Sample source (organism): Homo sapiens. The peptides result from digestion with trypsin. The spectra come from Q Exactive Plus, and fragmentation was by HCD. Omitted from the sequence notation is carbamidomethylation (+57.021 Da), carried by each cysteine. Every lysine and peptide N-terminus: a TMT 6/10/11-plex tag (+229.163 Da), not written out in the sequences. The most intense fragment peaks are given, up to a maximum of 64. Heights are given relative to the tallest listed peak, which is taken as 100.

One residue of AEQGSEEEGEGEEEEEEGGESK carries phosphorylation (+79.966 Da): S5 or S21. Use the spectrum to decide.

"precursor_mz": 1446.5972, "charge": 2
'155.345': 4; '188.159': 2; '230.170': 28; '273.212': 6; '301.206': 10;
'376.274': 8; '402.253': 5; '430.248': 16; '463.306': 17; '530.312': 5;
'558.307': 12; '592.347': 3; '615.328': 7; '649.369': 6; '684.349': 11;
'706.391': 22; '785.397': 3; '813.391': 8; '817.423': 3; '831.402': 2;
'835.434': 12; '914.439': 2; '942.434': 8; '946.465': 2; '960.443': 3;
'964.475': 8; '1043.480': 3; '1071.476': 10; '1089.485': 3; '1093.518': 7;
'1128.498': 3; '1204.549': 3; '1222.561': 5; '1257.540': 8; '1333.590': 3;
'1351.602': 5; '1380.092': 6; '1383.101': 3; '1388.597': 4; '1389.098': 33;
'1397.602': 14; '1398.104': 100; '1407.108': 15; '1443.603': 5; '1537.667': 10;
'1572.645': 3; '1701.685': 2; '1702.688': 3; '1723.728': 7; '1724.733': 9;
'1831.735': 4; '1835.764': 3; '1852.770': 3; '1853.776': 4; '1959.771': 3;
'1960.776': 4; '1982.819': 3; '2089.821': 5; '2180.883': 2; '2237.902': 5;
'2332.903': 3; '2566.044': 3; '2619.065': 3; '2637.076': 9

The signal assigned to y2 at 463.306, y5 at 706.391 and y6 at 835.434 is compatible with S5 and not with S21. AEQGS[Phospho]EEEGEGEEEEEEGGESK, with S5 as the site.

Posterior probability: 99%
Annotation:
- cleaved tag, 230.170
- y5, 706.391
- y2, 463.306
- b2, 430.248
- precursor-H3PO4++, 1397.602
- b3, 558.307
- y6, 835.434
- b5-H3PO4, 684.349
- b1, 301.206
- y12, 1537.667
- b8-H3PO4, 1071.476
- y14 iso1, 1724.733
- y1, 376.274
- y7, 964.475
- b6-H3PO4, 813.391
- b10-H3PO4, 1257.540
- b7-H3PO4, 942.434
- y8, 1093.518
- y14, 1723.728
- b4, 615.328
- y4, 649.369
- a1, 273.212
- a2, 402.253
- y9, 1222.561
- b12-H3PO4, 1443.603
- y10, 1351.602
- a3, 530.312
- b16-H3PO4 iso1, 1960.776
- y15 iso1, 1853.776
- y6-H2O, 817.423
- b9-H3PO4, 1128.498
- b13-H3PO4, 1572.645
- y3, 592.347
- b14-H3PO4 iso1, 1702.688
- b16-H3PO4, 1959.771
- y10-H2O, 1333.590
- y15, 1852.770
- y9-H2O, 1204.549
- b14-H3PO4, 1701.685
- y7-H2O, 946.465